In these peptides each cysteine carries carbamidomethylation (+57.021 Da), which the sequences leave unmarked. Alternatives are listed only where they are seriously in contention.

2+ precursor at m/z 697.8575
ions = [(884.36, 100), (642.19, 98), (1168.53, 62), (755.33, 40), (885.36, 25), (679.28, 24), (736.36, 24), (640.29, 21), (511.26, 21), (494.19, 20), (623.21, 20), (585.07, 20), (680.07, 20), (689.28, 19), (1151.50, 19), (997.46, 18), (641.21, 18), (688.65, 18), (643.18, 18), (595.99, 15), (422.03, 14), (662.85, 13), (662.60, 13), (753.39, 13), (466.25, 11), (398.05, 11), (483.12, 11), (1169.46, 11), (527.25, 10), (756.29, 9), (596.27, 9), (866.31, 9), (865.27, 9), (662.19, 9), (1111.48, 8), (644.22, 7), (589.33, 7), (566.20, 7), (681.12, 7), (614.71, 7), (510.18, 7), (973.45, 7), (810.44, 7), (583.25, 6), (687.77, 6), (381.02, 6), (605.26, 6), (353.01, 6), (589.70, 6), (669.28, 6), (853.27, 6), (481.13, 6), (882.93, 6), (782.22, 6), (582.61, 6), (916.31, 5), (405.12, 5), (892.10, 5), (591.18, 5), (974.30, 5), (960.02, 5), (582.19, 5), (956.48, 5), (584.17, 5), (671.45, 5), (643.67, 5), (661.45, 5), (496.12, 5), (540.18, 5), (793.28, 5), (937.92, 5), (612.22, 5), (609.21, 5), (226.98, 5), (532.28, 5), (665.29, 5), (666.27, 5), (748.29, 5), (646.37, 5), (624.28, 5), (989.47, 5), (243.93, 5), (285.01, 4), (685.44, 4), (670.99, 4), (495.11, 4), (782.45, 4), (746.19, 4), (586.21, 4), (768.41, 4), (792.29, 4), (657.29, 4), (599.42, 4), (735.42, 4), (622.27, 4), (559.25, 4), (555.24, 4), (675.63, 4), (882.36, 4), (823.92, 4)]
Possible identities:
1. ILGNIEIGYCSR [near certain]
Modifications: only the fixed ones
Error: -1.4 ppm
Share of listed intensity explained: 57%
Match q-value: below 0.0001
Precursor neutral mass: 1393.700 Da
Residues whose order the peaks leave open: C10-R12
Peak identities: 398.05 -> b4+, 405.12 -> y3-NH3+, 422.03 -> y3+, 494.19 -> b5-NH3+, 495.11 -> b5-NH3+ iso1, 511.26 -> b5+, 585.07 -> y4+ or y10++, 622.27 -> b6-H2O+, 623.21 -> b6-NH3+, 640.29 -> b6+, 642.19 -> y5+, 643.18 -> y5+ iso1, 688.65 -> p-H2O++, 735.42 -> b7-H2O+, 736.36 -> b7-NH3+, 753.39 -> b7+, 755.33 -> y6+, 756.29 -> y6+ iso1, 782.45 -> a8+, 810.44 -> b8+, 866.31 -> y7-H2O+, 884.36 -> y7+, 885.36 -> y7+ iso1, 956.48 -> b9-NH3+, 973.45 -> b9+, 997.46 -> y8+, 1111.48 -> y9+, 1151.50 -> y10-NH3+, 1168.53 -> y10+, 1169.46 -> y10+ iso1

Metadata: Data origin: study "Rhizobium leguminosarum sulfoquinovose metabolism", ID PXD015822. Source organism: Rhizobium cf. leguminosarum. The study examines how Rhizobium leguminosarum metabolises sulfoquinovose by comparing whole-cell proteomes of cultures grown with and without sulfoquinovose. Five biological replicates per growth condition were analysed by label-free quantification. Recorded for this sample: material: whole cell lysate; treatment: sulfoquinovose. The digest was prepared with trypsin. Acquisition details: instrument LTQ Orbitrap Elite, fragmentation CID. Expect fragment mass errors of up to 0.5 m/z.